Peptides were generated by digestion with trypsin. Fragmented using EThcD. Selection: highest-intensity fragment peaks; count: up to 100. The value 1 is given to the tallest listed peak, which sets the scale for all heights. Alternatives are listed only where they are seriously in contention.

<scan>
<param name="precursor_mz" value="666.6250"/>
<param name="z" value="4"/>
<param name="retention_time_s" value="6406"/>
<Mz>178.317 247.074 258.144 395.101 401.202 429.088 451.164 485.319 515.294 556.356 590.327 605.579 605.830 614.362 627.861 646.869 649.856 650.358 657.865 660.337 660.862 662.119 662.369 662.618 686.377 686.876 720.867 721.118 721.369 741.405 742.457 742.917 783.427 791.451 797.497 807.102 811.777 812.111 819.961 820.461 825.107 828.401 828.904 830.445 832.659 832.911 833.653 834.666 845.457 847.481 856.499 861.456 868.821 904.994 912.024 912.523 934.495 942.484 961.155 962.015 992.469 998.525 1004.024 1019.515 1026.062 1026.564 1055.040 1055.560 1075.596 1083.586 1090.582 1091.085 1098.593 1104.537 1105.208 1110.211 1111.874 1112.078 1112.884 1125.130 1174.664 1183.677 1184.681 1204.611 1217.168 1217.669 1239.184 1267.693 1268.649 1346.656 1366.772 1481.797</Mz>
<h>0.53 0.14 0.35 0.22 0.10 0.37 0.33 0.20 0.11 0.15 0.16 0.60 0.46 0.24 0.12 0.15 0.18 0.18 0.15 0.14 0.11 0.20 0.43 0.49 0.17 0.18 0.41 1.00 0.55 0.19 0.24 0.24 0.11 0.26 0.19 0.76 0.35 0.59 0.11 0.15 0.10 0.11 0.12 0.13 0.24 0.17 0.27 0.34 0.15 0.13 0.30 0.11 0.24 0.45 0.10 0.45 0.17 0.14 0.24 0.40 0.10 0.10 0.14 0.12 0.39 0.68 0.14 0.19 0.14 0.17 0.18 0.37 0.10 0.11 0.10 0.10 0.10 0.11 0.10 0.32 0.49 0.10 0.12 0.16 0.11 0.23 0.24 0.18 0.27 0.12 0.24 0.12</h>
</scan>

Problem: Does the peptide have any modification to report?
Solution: No.

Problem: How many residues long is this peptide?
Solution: It has 25 residues.

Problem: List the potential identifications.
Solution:
- TIRPAIQDNGLIGDLVDNKVVVEGK | near certain, 99%

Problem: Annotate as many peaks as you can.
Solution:
  485.319 c4
  515.294 z5
  556.356 c5
  590.327 b11++
  614.362 z6
  646.869 b12++
  649.856 z12++
  650.358 z12++ 13C
  657.865 y12++
  662.119 prec-H2O++++
  662.369 prec-NH3++++
  662.618 prec-NH3++++ 13C
  686.377 y13++
  686.876 y13++ 13C
  741.405 c14++
  742.457 z7
  742.917 y14++
  791.451 z15++
  797.497 c7
  811.777 z23+++
  812.111 z23+++ 13C
  819.961 z16++
  820.461 z16++ 13C
  847.481 c16++
  856.499 z8
  904.994 c17++
  912.523 c8
  934.495 z18++
  962.015 c18++
  998.525 z19++
  1026.062 c19++
  1026.564 c9
  1075.596 c20++
  1083.586 c10
  1090.582 z21++
  1091.085 z21++ 13C
  1098.593 y21++
  1125.130 c21++
  1174.664 c22++
  1183.677 z11
  1184.681 z11+H
  1217.168 z23++
  1217.669 z23++ 13C
  1239.184 c23++
  1267.693 c24++
  1366.772 c13
  1481.797 c14